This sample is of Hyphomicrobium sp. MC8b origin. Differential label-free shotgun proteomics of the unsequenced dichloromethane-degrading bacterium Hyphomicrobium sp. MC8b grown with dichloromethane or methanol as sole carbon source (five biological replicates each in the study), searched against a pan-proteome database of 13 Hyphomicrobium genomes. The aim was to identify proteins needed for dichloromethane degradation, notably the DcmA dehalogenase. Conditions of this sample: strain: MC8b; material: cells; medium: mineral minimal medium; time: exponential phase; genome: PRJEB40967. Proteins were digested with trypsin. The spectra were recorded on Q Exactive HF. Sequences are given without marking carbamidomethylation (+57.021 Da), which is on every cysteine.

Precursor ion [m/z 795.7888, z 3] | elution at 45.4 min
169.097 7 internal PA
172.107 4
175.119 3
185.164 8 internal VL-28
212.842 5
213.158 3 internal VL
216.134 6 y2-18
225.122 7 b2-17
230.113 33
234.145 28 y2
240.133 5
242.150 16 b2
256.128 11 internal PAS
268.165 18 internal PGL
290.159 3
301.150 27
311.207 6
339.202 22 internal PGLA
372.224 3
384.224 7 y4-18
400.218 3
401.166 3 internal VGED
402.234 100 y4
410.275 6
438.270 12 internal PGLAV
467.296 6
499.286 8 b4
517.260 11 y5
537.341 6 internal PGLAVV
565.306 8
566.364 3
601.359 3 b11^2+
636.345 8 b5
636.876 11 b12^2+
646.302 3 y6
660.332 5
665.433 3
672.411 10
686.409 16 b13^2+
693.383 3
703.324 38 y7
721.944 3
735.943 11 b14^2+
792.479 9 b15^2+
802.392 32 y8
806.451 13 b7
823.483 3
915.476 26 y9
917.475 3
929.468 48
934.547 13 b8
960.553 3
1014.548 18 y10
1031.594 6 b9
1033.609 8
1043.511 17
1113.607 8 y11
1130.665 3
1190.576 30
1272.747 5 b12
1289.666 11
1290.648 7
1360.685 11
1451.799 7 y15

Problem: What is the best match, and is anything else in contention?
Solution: LQKEHGLKPGLAVVLVGEDPASK
Probability: 0.99
Next best: none

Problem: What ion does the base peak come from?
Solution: Ion: y4. m/z: 402.234. Corresponds to the last 4 residues (PASK), charge 1+.

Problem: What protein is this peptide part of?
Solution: Bifunctional protein FolD (folD, A0A1I7NS64, Hyphomicrobium facile), residues 27 to 49.